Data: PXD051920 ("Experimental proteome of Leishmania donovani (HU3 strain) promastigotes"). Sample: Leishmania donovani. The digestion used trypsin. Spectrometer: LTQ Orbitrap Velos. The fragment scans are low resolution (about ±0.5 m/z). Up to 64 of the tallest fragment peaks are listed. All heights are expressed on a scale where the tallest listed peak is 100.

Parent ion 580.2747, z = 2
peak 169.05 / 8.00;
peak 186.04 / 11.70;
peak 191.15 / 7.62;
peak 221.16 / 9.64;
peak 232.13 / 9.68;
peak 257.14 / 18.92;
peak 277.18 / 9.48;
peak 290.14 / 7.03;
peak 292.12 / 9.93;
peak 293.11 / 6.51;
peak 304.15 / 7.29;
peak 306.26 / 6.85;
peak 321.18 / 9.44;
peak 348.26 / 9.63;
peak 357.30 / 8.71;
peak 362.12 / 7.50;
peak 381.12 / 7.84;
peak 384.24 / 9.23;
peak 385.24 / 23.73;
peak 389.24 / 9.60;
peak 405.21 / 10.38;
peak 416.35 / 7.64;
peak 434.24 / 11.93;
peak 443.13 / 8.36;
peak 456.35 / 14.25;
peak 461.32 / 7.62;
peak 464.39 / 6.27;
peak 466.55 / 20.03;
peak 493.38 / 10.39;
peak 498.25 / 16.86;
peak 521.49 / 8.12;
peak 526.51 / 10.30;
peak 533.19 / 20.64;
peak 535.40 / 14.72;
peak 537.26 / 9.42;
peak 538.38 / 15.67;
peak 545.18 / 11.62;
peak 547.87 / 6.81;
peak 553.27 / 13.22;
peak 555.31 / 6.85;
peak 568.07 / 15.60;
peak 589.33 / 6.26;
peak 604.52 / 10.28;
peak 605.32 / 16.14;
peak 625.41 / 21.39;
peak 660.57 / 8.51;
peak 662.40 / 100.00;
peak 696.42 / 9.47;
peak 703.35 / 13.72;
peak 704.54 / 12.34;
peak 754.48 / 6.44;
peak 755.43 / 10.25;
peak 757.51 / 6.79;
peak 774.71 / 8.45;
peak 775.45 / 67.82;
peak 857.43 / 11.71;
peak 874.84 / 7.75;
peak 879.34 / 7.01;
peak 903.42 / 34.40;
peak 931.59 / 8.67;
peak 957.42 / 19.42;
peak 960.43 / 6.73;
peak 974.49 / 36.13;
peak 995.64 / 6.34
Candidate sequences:
1) NAAQIGADEDR 99%
Modifications: none
Formula: C45H74N16O20
Theoretical neutral mass: 1158.5265 Da
Intensity explained: 46%
Protein: 3-oxoacyl-(Acyl-carrier protein) reductase, putative (CGC20_12400, A0A3Q8IF11)
Measured neutral mass: 1158.535 Da
Order taken from the database: N1-A2, A7-E9, D10-R11
Matched peaks:
mz,ion
662.40,y6+
775.45,y7+
974.49,y9+
903.42,y8+
385.24,b4+
957.42,y9-NH3+ or a10+
257.14,b3+
498.25,b5+
605.32,y5+
538.38,b6-NH3+
186.04,b2+
537.26,b6-H2O+
357.30,a4+
169.05,b2-NH3+
290.14,y2+
555.31,b6+
757.51,y7-H2O+